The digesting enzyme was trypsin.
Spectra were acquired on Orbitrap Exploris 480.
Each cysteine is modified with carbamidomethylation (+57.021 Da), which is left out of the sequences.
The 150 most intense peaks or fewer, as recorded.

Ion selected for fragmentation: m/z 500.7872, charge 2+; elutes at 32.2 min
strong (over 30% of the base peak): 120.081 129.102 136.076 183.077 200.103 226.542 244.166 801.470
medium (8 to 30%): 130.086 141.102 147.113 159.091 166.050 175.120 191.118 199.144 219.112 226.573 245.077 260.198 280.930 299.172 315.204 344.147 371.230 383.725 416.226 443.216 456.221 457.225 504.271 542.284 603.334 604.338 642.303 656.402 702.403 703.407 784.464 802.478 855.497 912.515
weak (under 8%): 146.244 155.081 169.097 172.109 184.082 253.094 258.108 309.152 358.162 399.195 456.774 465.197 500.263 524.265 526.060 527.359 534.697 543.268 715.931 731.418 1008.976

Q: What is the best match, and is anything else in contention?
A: AQVVVDEIK - confident, 99%

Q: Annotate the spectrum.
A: 200.103 = b(2), 129.102 = y(1)-H2O, 183.077 = b(2)-NH3, 801.470 = y(7), 147.113 = y(1), 702.403 = y(6), 802.478 = y(7) isotope, 603.334 = y(5), 703.407 = y(6) isotope, 344.147 = int. VDE, 260.198 = y(2), 443.216 = int. VVDE, 299.172 = b(3), 130.086 = y(1)-NH3, 912.515 = y(8)-NH3, 604.338 = y(5) isotope, 504.271 = y(4), 371.230 = y(3)-H2O, 172.109 = a(2), 358.162 = int. DEI, 184.082 = b(2)-NH3 isotope
Likely interfering peptide: FAQEVIAPK, charge 2, m/z 501.79; its peaks: 219.112 = b(2), 244.166 = y(2), 315.204 = y(3), 527.359 = y(5), 656.402 = y(6), 855.497 = y(8)